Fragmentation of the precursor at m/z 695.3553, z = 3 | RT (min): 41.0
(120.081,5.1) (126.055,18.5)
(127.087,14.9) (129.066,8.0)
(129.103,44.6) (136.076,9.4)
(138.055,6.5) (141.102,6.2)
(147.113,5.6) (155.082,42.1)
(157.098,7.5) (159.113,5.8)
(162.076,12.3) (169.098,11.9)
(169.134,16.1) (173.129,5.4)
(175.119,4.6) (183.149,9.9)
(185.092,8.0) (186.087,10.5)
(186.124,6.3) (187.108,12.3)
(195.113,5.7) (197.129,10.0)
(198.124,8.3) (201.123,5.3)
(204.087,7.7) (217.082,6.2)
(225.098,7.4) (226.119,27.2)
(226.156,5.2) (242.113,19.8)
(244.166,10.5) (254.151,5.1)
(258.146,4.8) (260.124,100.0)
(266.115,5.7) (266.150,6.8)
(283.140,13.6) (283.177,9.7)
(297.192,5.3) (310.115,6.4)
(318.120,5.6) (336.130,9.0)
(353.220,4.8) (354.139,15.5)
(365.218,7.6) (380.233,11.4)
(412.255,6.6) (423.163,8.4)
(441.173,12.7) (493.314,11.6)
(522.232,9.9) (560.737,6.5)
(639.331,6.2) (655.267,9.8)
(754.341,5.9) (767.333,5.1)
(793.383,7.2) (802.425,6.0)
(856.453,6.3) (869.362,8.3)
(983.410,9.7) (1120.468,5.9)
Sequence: DTHSVDVDNHIVKPAPVPGS [very likely, 90%]
Modifications: none
Calculated monoisotopic mass: 2083.0334 Da
Precursor error: +5.1 ppm
Intensity explained: 35%
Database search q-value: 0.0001
Order not fixed by the main ion series: D1-T2, V5-D6, I11-V17, P18-S20
Fragment matches:
- 217.082: b(2)
- 242.113: y(3)-18
- 254.151: int(VPG)
- 260.124: y(3)
- 266.150: int(PAP)
- 297.192: int(KPA)
- 336.130: b(3)-18
- 354.139: b(3)
- 365.218: int(PAPV)
- 423.163: b(4)-18
- 441.173: b(4)
- 522.232: b(5)-18
- 560.737: b(10)^2
- 655.267: b(6)
- 754.341: b(7)
- 869.362: b(8)
- 983.410: b(9)
- 1120.468: b(10)

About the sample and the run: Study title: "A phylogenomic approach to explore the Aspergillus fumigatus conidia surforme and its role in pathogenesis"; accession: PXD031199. Experimental condition: material: conidial surface peptides (trypsin shaving); medium: potato dextrose agar. enzyme=trypsin. Analysis was carried out on Q Exactive HF.